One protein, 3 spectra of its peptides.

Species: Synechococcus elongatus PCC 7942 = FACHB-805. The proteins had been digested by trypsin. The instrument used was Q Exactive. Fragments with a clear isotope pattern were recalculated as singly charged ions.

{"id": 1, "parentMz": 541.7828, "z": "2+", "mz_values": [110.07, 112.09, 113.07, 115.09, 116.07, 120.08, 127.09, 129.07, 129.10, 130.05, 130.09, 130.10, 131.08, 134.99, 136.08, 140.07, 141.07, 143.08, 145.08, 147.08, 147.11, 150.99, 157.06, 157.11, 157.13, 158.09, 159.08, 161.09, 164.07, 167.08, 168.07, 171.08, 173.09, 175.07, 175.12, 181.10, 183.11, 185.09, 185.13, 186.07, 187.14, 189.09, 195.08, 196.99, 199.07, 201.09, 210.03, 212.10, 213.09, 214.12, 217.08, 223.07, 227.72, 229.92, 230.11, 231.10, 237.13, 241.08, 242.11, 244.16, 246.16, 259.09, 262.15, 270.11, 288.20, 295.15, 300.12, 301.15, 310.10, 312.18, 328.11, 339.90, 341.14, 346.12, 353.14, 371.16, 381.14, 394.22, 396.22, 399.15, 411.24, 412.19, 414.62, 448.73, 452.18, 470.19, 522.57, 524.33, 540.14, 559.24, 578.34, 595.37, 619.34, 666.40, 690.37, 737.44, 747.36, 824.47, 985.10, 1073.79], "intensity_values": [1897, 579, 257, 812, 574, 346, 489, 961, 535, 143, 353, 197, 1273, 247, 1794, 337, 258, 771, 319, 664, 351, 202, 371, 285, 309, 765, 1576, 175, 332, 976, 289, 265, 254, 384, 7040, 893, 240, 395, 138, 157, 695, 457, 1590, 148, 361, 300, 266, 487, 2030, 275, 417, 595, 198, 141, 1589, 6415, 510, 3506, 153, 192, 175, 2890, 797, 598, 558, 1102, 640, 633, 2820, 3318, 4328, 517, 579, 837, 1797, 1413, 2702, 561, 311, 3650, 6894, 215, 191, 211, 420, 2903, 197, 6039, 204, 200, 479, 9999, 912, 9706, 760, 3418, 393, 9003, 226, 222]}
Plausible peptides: {"EESAAAIVHR": "99%"}
Ions assigned:
- 595.37: y(5)
- 666.40: y(6)
- 824.47: y(8)
- 175.12: y(1)
- 411.24: y(3)
- 231.10: a(2)
- 524.33: y(4)
- 328.11: b(3)-H2O
- 399.15: b(4)-H2O
- 241.08: b(2)-H2O
- 737.44: y(7)
- 312.18: y(2)
- 470.19: b(5)-H2O
- 259.09: b(2)
- 110.07: Imm-H
- 230.11: internal-SAA
- 159.08: internal-SA
- 131.08: internal-SA-CO
- 295.15: y(2)-NH3
- 346.12: b(3)
- 115.09: internal-AA-CO
- 143.08: internal-AA
- 158.09: y(1)-NH3
- 301.15: internal-SAAA
- 112.09: Imm-R-NH3
- 394.22: y(3)-NH3
- 237.13: internal-VH
- 212.10: internal-SAA-H2O
- 578.34: y(5)-NH3
- 189.09: internal-ES-CO
- 217.08: internal-ES
- 199.07: internal-ES-H2O
- 157.13: internal-AI-CO
- 157.11: y(1)-H2O
- 214.12: internal-AAA
- 141.07: internal-SA-H2O
- 559.24: b(6)
- 185.13: internal-AI

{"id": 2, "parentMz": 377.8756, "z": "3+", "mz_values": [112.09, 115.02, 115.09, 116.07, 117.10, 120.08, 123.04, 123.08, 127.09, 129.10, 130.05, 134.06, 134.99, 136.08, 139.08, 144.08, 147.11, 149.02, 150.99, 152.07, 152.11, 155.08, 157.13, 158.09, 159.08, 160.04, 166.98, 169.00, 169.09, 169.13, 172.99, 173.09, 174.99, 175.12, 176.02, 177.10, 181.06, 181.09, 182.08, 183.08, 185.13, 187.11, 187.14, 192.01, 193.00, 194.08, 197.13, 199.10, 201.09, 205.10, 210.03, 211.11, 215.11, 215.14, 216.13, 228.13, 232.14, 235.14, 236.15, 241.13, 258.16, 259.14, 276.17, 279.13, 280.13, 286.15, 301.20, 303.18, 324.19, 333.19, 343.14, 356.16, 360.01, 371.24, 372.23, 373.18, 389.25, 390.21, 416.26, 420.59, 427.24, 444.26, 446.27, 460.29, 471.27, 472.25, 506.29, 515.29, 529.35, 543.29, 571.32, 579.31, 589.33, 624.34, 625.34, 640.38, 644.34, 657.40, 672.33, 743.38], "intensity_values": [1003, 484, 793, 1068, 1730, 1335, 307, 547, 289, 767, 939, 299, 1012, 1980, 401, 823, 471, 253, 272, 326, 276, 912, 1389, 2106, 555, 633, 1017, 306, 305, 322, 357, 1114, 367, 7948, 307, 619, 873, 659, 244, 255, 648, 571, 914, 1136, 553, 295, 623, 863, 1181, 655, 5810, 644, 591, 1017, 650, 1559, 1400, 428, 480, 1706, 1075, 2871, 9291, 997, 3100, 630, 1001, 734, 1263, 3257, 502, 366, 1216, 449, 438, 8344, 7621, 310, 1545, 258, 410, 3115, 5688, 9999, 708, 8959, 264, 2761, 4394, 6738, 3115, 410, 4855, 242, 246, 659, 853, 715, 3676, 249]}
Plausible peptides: {"TRDVAEALTR": "99%"}
Ions assigned:
- 460.29: y(4)
- 276.17: y(2)
- 472.25: b(4)
- 373.18: b(3)
- 175.12: y(1)
- 389.25: y(3)
- 543.29: b(5)
- 589.33: y(5)
- 672.33: b(6)
- 444.26: a(4)
- 571.32: y(5)-H2O
- 259.14: y(2)-NH3
- 515.29: a(5)
- 158.09: y(1)-NH3
- 241.13: b(2)-NH3
- 157.13: internal-AL-CO
- 201.09: internal-AE
- 173.09: internal-AE-CO
- 258.16: b(2)
- 215.14: internal-LT
- 112.09: Imm-R-NH3
- 187.14: internal-LT-CO
- 644.34: a(6)
- 185.13: internal-AL
- 197.13: internal-LT-H2O
- 371.24: y(3)-H2O
- 372.23: y(3)-NH3
- 356.16: b(3)-NH3
- 183.08: internal-AE-H2O

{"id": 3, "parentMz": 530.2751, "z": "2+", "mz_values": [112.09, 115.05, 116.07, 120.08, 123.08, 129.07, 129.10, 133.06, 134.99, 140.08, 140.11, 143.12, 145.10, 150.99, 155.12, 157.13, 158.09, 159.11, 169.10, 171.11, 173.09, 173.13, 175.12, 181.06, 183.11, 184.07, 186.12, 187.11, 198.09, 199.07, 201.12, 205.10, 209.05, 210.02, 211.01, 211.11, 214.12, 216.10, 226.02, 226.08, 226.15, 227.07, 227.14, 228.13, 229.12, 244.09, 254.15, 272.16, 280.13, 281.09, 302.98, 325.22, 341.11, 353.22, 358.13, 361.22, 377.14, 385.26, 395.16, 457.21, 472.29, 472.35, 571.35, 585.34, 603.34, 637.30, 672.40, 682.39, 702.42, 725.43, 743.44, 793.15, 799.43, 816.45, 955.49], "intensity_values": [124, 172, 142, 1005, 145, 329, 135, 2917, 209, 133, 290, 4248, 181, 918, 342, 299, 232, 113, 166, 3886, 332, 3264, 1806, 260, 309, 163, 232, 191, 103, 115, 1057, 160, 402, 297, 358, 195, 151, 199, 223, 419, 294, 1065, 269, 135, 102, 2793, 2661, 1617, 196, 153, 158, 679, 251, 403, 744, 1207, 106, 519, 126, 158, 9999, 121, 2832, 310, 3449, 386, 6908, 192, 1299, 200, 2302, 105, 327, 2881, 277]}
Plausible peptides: {"DQNVELSVR": "99%"}
Ions assigned:
- 603.34: y(5)
- 816.45: y(7)
- 244.09: b(2)
- 175.12: y(1)
- 702.42: y(6)
- 361.22: y(3)
- 227.07: b(2)-NH3
- 358.13: b(3)
- 226.08: b(2)-H2O
- 799.43: y(7)-NH3
- 585.34: y(5)-H2O
- 341.11: b(3)-NH3
- 158.09: y(1)-NH3
- 216.10: a(2)
- 457.21: b(4)
- 112.09: Imm-R-NH3

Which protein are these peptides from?
Large ribosomal subunit protein uL4 (rplD, Q31L08).

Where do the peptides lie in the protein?
EESAAAIVHR (26-35), TRDVAEALTR (136-145), DQNVELSVR (162-170).

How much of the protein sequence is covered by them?
A total of 29 of 210 residues (14%).